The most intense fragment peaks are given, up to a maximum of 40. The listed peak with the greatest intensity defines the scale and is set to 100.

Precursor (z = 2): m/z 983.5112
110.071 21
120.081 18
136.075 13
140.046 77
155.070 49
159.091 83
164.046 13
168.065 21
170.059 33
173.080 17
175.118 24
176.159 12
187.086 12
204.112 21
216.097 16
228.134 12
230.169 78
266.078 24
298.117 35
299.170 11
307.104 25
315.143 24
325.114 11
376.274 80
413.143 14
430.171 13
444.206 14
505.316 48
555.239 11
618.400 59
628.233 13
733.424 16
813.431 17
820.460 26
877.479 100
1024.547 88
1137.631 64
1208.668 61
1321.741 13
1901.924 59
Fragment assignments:
  376.274 y1
  505.316 y2
  618.400 y3
  733.424 y4
  820.460 y5
  877.479 y6
  1024.547 y7
  1137.631 y8
  1208.668 y9
  1321.741 y10
  315.143 b2
  430.171 b3
  298.117 b2-17
  413.143 b3-17
  628.233 b5-17
  216.097 TN internal
  228.134 NL internal
  299.170 NLA internal
  444.206 DTNL internal
  120.081 immonium F
  159.091 immonium W
  230.169 intact tag
Sequence: WQDTNLALFGSDIEK(+229.16), probability 0.99
Molecular formula: C86[13C]4H137N20[15N]O28; Precursor error: +1.6 ppm; Intensity explained: 66%; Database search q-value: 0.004; Source protein: Gelsolin-like domain-containing protein (NEMVEDRAFT_v1g177729, A7RGU9); Protein positions: 12-26; Protein's organism: Nematostella vectensis; Observed mass: 1965.008 Da; Residues whose order the peaks leave open: W1-Q2, T4-N5

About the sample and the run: Sampled organism(s): Nematostella vectensis. The sample: material: decellularized mesoglea (extracellular matrix). Peptides were generated by digestion with trypsin. Source instrument: Q Exactive.